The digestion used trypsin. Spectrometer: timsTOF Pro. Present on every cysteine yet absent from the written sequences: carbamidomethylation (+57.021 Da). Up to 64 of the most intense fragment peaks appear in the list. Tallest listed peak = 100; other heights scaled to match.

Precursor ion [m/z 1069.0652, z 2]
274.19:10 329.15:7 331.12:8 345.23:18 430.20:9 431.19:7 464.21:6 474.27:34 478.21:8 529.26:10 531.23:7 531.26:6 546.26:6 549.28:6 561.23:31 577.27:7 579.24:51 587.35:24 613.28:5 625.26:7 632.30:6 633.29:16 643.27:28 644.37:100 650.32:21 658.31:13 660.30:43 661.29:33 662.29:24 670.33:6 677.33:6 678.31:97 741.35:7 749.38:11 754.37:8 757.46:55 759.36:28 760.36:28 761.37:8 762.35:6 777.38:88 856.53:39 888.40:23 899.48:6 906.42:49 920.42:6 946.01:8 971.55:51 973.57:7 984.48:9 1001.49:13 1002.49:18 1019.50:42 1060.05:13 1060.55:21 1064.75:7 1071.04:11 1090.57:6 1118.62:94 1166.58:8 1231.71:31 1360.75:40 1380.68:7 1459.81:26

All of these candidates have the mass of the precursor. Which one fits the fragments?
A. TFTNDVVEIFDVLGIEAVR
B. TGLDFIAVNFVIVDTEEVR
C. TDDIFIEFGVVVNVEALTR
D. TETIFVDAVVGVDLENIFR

A, namely TFTNDVVEIFDVLGIEAVR. Matches among the b and y ions: 20 for A, 1 for B, 0 for C and 0 for D.

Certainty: almost certain, 99%
Explained peaks: 274.19: y2, 345.23: y3, 474.27: y4, 587.35: y5, 644.37: y6, 757.46: y7, 856.53: y8, 971.55: y9, 1118.62: y10, 1231.71: y11, 1360.75: y12, 1459.81: y13, 464.21: b4, 579.24: b5, 678.31: b6, 777.38: b7, 906.42: b8, 1019.50: b9, 1166.58: b10, 1380.68: b12, 561.23: b5-H2O, 660.30: b6-H2O, 661.29: b6-NH3, 759.36: b7-H2O, 760.36: b7-NH3, 888.40: b8-H2O, 1001.49: b9-H2O, 1002.49: b9-NH3, 650.32: a6, 749.38: a7, 1060.05: parent-H2O^2, 1060.55: parent-NH3^2, 329.15: NDV internal, 331.12: TND internal, 430.20: TNDV internal